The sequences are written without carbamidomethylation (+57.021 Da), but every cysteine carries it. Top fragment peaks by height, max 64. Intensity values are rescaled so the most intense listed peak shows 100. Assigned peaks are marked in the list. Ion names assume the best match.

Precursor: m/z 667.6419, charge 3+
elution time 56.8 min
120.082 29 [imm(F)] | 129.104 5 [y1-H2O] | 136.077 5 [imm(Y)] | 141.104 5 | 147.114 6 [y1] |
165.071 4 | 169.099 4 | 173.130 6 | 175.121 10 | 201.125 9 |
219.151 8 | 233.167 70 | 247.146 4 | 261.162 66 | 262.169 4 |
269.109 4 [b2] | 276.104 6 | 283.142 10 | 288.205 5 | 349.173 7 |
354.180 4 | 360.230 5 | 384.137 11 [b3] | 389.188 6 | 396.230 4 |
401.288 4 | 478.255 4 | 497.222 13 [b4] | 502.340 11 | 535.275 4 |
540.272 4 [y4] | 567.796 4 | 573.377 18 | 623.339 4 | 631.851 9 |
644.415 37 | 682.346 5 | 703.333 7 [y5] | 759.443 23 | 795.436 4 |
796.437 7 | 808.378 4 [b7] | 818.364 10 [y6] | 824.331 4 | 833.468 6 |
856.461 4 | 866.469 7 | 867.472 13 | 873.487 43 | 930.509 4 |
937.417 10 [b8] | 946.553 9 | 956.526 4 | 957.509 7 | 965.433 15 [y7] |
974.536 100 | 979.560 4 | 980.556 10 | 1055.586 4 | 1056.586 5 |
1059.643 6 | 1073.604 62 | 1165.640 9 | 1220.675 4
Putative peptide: MHDIPVDEVFDYTYEK
Match probability: 90%
Modifications: none
Calculated mass: 1999.8873 Da
Mass error: +8.3 ppm
Share of listed intensity explained: 15%
Bonds covered: 10 of 15
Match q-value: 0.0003
Observed mass: 1999.904 Da
Stretches of unproven order: M1-H2, P5-D7, T13-E15

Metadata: The sample was digested using trypsin. Instrument and fragmentation method: Orbitrap Fusion Lumos, HCD.